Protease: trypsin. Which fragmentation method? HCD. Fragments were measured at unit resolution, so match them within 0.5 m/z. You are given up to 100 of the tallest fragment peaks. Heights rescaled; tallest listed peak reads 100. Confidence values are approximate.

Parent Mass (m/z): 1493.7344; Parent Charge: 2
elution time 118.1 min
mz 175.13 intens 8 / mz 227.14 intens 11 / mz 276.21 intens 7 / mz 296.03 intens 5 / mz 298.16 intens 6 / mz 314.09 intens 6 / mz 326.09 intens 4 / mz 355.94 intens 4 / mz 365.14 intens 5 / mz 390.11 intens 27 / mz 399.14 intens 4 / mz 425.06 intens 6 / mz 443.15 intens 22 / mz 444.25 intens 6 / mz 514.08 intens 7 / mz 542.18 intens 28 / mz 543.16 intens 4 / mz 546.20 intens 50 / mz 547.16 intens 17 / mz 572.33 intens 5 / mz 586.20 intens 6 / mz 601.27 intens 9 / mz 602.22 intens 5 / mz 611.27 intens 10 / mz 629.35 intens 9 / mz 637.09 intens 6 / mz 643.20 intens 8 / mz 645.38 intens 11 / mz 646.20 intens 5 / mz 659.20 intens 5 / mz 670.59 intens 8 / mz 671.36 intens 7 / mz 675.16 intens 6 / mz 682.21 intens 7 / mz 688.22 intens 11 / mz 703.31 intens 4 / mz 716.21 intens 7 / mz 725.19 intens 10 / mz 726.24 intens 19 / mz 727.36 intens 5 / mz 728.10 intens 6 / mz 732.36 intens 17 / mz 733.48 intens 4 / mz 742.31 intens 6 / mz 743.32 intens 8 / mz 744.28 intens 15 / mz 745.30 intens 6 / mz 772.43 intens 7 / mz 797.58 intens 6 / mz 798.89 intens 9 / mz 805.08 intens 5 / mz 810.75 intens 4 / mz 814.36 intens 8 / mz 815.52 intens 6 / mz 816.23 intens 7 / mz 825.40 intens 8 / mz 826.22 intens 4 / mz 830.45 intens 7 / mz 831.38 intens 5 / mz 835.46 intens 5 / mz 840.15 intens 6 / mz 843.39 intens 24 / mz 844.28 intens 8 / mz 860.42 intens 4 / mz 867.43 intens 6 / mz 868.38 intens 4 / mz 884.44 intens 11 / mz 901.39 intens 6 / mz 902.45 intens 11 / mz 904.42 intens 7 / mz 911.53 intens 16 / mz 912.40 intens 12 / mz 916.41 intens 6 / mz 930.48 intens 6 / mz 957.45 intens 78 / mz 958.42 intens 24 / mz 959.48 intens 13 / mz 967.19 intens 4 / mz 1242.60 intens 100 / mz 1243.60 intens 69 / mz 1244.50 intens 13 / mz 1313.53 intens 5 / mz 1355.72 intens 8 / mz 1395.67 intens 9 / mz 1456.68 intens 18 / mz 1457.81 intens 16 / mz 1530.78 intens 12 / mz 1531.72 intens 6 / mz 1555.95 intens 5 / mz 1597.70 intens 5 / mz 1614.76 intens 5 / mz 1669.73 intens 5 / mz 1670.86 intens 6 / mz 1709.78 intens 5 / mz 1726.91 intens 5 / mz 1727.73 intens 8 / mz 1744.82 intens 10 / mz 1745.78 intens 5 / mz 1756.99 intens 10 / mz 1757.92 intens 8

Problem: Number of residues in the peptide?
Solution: Residue count: 29.

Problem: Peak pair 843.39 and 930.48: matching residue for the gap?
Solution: The distance between the peaks is 87.09, which fits the residue mass of serine (S), 87.03.

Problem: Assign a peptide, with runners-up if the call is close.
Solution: TEAPESEVSNSVSNVTIPSTPQSVGVNTR
Probability: 99%
Other candidates: none

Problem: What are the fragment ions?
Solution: [(175.13, "y1"), (276.21, "y2"), (390.11, "y3"), (546.20, "y5"), (645.38, "y6"), (732.36, "y7"), (860.42, "y8"), (957.45, "y9"), (1242.60, "y12"), (1355.72, "y13"), (1456.68, "y14"), (1555.95, "y15"), (1669.73, "y16"), (835.46, "y16++"), (1756.99, "y17"), (399.14, "b4"), (744.28, "b7"), (843.39, "b8"), (930.48, "b9"), (1530.78, "b15"), (1744.82, "b17"), (726.24, "b7-H2O"), (825.40, "b8-H2O"), (1614.76, "b16-NH3"), (1726.91, "b17-H2O"), (1727.73, "b17-NH3"), (716.21, "a7"), (902.45, "a9"), (547.16, "y5 13C"), (646.20, "y6 13C"), (727.36, "b7-H2O 13C"), (733.48, "y7 13C"), (745.30, "b7 13C"), (826.22, "b8-H2O 13C"), (844.28, "b8 13C"), (958.42, "y9 13C"), (1243.60, "y12 13C"), (1457.81, "y14 13C"), (1531.72, "b15 13C"), (1670.86, "y16 13C"), (1745.78, "b17 13C"), (1757.92, "y17 13C")]

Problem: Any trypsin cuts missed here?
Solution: None present.

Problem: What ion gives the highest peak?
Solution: Peak at m/z 1242.60, assigned y12: the last 12 residues (PSTPQSVGVNTR), charge 1+.

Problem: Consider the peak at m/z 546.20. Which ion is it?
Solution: For m/z 546.20, the assignment is y5: the last 5 residues (GVNTR), charge 1+.